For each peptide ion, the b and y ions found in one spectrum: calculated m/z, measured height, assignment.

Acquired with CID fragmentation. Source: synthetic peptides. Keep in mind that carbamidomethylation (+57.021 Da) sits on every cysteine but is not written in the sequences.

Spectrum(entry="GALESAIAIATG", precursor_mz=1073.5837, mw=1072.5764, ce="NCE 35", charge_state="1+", peaks=[(371.193, 1, "b4"), (432.245, 1, "y5"), (458.225, 1, "b5"), (529.262, 2, "b6"), (545.329, 1, "y6"), (616.366, 1, "y7"), (642.346, 7, "b7"), (703.398, 1, "y8"), (713.383, 27, "b8"), (826.467, 60, "b9"), (832.441, 1, "y9"), (897.504, 65, "b10"), (945.525, 1, "y10"), (998.552, 100, "b11"), (1016.562, 1, "y11")])

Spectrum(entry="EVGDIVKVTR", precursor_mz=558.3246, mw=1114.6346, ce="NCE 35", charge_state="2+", peaks=[(175.119, 31, "y1"), (229.118, 6, "b2"), (276.167, 20, "y2"), (286.140, 3, "b3"), (301.703, 1, "y5^2"), (358.245, 30, "y6^2"), (371.211, 1, "b7^2"), (375.235, 33, "y3"), (401.167, 6, "b4"), (415.758, 8, "y7^2"), (420.745, 1, "b8^2"), (444.269, 100, "y8^2"), (471.269, 1, "b9^2"), (493.803, 59, "y9^2"), (503.330, 57, "y4"), (514.251, 10, "b5"), (602.398, 63, "y5"), (613.319, 6, "b6"), (715.482, 31, "y6"), (741.414, 2, "b7"), (830.509, 6, "y7"), (840.483, 5, "b8"), (887.531, 49, "y8"), (941.530, 3, "b9"), (986.599, 1, "y9")])

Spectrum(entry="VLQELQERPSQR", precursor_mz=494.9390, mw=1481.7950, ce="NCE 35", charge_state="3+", peaks=[(152.092, 1, "y2^2"), (175.119, 1, "y1"), (213.160, 9, "b2"), (244.135, 1, "y4^2"), (303.178, 1, "y2"), (322.185, 1, "y5^2"), (341.218, 3, "b3"), (386.707, 2, "y6^2"), (390.210, 1, "y3"), (450.736, 5, "y7^2"), (470.261, 2, "b4"), (487.262, 4, "y4"), (507.278, 5, "y8^2"), (547.304, 1, "b9^2"), (571.799, 21, "y9^2"), (583.345, 1, "b5"), (635.829, 100, "y10^2"), (643.363, 1, "y5"), (654.849, 1, "b11^2"), (692.371, 8, "y11^2"), (711.404, 1, "b6"), (772.406, 1, "y6"), (840.446, 1, "b7"), (996.547, 1, "b8")])